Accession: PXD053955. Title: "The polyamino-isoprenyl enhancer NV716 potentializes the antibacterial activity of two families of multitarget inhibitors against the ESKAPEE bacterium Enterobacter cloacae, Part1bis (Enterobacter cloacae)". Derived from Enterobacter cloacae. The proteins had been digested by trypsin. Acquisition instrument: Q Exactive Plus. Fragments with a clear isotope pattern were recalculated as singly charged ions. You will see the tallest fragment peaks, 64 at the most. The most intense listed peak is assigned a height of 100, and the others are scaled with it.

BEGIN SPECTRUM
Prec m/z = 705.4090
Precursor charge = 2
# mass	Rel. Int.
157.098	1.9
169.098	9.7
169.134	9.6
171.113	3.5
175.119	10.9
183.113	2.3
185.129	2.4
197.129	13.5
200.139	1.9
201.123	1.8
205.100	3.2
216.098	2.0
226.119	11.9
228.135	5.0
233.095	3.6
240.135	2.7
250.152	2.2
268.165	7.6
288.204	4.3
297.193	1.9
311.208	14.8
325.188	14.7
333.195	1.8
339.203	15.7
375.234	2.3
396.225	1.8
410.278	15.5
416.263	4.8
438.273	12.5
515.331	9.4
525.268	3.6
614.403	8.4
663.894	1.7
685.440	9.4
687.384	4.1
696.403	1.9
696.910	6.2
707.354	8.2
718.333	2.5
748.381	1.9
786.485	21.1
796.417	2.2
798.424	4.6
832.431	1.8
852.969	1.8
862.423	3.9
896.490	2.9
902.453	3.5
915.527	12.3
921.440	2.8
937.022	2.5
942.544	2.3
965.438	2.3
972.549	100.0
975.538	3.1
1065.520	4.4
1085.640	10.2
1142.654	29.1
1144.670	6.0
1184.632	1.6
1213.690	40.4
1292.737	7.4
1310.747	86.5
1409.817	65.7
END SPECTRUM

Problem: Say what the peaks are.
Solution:
- 169.098: int PA
- 169.134: a2
- 171.113: int GI
- 175.119: y1
- 197.129: b2
- 200.139: int VQ-28
- 226.119: int PAG
- 228.135: int VQ
- 250.152: b3-18
- 268.165: b3
- 288.204: y2
- 297.193: a4
- 325.188: b4
- 339.203: int PAGI
- 396.225: int PAGIG
- 410.278: a5
- 416.263: y3
- 438.273: b5
- 515.331: y4
- 525.268: int PAGIGE
- 614.403: y5
- 685.440: y6
- 696.403: prec-18^2
- 786.485: y7
- 796.417: b9
- 915.527: y8
- 972.549: y9
- 1085.640: y10
- 1142.654: y11
- 1213.690: y12
- 1292.737: y13-18
- 1310.747: y13
- 1409.817: prec

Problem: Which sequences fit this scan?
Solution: VPAGIGETAVVQIR
Estimated probability: 0.99
Next best: none close

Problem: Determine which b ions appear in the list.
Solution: b2, b3, b4, b5 and b9.

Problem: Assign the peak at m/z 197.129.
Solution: At m/z 197.129 the ion is b2, which denotes the first 2 residues (VP), charge 1+.

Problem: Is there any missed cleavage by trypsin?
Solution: There are none.